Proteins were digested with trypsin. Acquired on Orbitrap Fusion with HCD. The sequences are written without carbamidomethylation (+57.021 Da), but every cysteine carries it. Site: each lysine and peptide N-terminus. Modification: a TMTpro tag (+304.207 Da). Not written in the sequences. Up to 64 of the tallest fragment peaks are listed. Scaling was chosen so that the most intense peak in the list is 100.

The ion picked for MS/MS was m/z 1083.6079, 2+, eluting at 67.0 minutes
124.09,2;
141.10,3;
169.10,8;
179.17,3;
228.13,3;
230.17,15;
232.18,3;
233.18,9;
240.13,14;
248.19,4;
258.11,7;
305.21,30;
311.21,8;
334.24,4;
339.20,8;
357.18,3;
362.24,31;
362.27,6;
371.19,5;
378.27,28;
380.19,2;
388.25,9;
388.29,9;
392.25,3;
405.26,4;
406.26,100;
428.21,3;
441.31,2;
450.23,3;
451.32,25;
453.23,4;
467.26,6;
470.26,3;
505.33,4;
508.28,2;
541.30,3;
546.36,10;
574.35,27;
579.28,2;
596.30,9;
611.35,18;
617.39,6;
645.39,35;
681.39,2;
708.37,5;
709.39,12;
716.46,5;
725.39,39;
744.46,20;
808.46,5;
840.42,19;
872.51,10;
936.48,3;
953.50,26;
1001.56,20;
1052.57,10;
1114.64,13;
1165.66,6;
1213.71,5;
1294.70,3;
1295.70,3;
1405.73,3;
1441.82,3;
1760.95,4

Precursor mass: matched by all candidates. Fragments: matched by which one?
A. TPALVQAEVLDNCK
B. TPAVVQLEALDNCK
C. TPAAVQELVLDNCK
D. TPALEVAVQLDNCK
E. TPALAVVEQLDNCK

C = TPAAVQELVLDNCK.

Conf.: 99%
Marked peaks:
406.26 b(1)
725.39 y(3)
645.39 b(4)
305.21 intact tag
378.27 a(1)
574.35 b(3)
953.50 y(5)
451.32 y(1)
744.46 b(5)
1001.56 b(7)
840.42 y(4)
611.35 y(2)
240.13 PAA internal
1114.64 b(8)
872.51 b(6)
546.36 a(3)
1052.57 y(6)
596.30 PAAVQE internal
339.20 PAAV internal
169.10 PA internal
258.11 QE internal
467.26 PAAVQ internal
617.39 a(4)
1165.66 y(7)
1213.71 b(9)
371.19 QEL internal
708.37 y(3)-17
716.46 a(5)
1760.95 y(13)
141.10 PA-28 internal
470.26 VQEL internal
1405.73 y(9)-17
228.13 VQ internal
357.18 VQE internal
428.21 AVQE internal
936.48 y(5)-17
1295.70 y(8) M+1
1294.70 y(8)
1441.82 b(11)